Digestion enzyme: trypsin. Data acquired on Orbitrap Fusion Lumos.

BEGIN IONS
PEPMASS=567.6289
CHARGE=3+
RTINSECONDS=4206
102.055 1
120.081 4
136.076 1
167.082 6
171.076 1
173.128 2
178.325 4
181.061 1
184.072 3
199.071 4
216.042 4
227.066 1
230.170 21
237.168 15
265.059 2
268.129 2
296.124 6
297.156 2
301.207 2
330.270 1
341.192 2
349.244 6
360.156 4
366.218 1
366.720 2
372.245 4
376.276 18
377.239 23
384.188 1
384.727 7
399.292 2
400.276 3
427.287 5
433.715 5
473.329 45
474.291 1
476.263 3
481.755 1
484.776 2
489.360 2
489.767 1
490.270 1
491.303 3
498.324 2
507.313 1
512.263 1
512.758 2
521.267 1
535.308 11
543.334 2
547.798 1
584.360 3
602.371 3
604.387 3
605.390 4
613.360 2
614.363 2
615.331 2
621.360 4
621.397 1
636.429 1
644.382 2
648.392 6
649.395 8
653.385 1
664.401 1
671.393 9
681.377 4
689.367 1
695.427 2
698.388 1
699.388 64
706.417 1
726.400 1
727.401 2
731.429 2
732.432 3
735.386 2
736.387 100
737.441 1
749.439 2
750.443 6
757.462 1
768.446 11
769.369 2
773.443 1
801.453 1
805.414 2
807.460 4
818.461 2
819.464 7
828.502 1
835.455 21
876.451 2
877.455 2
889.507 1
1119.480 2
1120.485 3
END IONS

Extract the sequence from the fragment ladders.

Neutral precursor mass: 1699.865 Da, from m/z 567.6289 at charge 3+.

Starting from water plus a proton (19.018), the y series reads from the C-terminus:
y1 376.276: +357.258 = K(+229.16)
y2 473.329: +97.053 = P
y3 602.371: +129.042 = E
y4 769.369: +166.998 = S(+79.97)
Gap between the last y ion and the whole peptide (MH+): 931.50 = a gap, not read here

b ladder, read from the N-terminal end, beginning with a proton (1.007):
b1 377.239: +376.232 = F with the terminal +229.16
b2 474.291: +97.052 = P
b3 621.360: +147.069 = F
b4 736.387: +115.027 = D
b5 835.455: +99.068 = V

b 835.455 plus y 769.369 differs from the neutral mass plus two protons by 97.06 = P

Peptide match (tmt)-FPFDVPS(ph)EPK(tmt); calc. mass 1699.863 Da.

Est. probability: 99%
Identified fragments: immonium E = 102.055; immonium F = 120.081; intact tag = 230.170; y2++ = 237.168; int. PS(ph) = 265.059; a1 = 349.244; int. PFD = 360.156; y1 = 376.276; b1 = 377.239; y5-H3PO4++ = 384.727; y5++ = 433.715; y2 = 473.329; b2 = 474.291; y3-H2O = 584.360; y3 = 602.371; b3 = 621.360; y4-H3PO4 = 671.393; b4 = 736.387; y5-H3PO4 = 768.446; y4 = 769.369; a5 = 807.460; b5 = 835.455